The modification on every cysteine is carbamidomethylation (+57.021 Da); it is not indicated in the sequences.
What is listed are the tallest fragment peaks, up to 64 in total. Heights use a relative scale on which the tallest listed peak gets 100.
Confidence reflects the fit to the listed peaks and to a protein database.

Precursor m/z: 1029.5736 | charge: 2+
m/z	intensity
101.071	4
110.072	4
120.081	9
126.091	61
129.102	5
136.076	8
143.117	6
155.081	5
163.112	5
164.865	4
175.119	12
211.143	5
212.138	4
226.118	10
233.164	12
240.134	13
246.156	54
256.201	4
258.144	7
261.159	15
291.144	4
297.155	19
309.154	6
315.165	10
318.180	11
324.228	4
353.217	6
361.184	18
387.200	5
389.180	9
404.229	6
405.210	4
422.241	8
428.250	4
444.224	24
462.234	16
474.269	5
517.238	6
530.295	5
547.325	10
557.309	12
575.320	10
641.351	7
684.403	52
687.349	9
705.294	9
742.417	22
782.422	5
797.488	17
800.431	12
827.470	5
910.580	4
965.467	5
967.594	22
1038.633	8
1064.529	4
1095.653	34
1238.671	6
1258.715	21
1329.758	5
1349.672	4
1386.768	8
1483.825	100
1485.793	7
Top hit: IFGSK(ac)PGAYGAGLLPLIDAR (99%)
Elemental formula: C96H152N24O26
Calculated monoisotopic mass: 2057.1310 Da
Error: +0.8 ppm
Cleavages seen: 17 of 19
Organism: Streptomyces coelicolor
Measured neutral mass: 2057.133 Da
Order taken from the database: I1-F2, P15-L16
Peak assignments: {"1483.825": "y15", "126.091": "immonium K(ac)-NH3", "246.156": "y2", "684.403": "y6", "1095.653": "y11", "742.417": "y15^2+", "967.594": "y9", "1258.715": "y12", "297.155": "int(GSK(ac)-H2O)", "361.184": "y3", "797.488": "y7", "462.234": "int(FGSK(ac))", "261.159": "b2", "240.134": "int(SK(ac)-H2O)", "557.309": "b5-H2O", "800.431": "b8", "175.119": "y1", "233.164": "a2", "318.180": "b3", "315.165": "int(GSK(ac))", "547.325": "a5", "226.118": "int(PGA)", "575.320": "b5", "120.081": "immonium F", "389.180": "int(PGAY)", "1386.768": "y14", "1038.633": "y10", "136.076": "immonium Y", "258.144": "int(SK(ac))", "517.238": "int(PGAYGA)", "143.117": "immonium K(ac)", "211.143": "int(LP)", "782.422": "b8-H2O", "474.269": "y4", "387.200": "b4-H2O", "1329.758": "y13", "827.470": "y16^2+", "155.081": "int(PG)", "324.228": "int(LLP)", "405.210": "b4", "910.580": "y8"}

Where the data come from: Species of origin: Streptomyces coelicolor. Proteins were subjected to digestion with trypsin. Instrument used: Q Exactive HF-X. Fragmentation used: HCD.